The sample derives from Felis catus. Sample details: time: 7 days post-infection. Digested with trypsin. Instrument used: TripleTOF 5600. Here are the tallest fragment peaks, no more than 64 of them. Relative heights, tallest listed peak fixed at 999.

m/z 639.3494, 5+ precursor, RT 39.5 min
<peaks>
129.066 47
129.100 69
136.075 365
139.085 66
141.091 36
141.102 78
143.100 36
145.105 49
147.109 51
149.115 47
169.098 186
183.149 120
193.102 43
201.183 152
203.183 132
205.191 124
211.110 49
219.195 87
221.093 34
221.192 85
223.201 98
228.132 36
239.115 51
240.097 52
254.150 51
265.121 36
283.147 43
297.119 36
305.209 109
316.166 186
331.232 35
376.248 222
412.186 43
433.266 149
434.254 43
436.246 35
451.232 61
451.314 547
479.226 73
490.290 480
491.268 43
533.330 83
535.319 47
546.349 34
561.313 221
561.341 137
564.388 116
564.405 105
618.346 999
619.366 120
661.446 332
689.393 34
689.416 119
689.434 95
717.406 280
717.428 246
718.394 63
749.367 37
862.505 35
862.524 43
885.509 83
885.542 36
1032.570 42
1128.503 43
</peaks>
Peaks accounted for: 451.314: y1 +K[iTRAQ8plex] | 564.405: y2 +I | 661.446: y3 +P | 331.232: y3++ | 862.524: y6 +GGS | 376.248: b1 +[iTRAQ8plex]-A | 433.266: b2 +G | 490.290: b3 +G | 561.341: b4 +A | 618.346: b5 +G | 717.428: b6 +V | 885.509: b8 +PA | 1032.570: b9 +F | 533.330: a4 | 689.416: a6 | 129.066: internal-GA | 141.102: internal-PA-CO | 169.098: internal-PA | 221.093: internal-GY | 228.132: internal-VQ | 254.150: internal-GVP | 316.166: internal-PAF | 412.186: internal-FYT | 479.226: internal-PAFY | 136.075: imm Y | 305.209: cleaved tag
Peptide matches: {"[iTRAQ8plex]-AGGAGVPAFYTSTGYGTLVQQGGSPIK[iTRAQ8plex]": 0.90}
Modifications: an iTRAQ 8-plex tag on the N-terminus and an iTRAQ 8-plex tag on K27 | Precursor error: +0.9 ppm | Matched intensity: 63% | Protein match: Succinyl-CoA:3-ketoacid-coenzyme A transferase (OXCT1, A0ABI7Z1F6) | Residues whose order the peaks leave open: P7-A8, Y10-Q21, G22-S24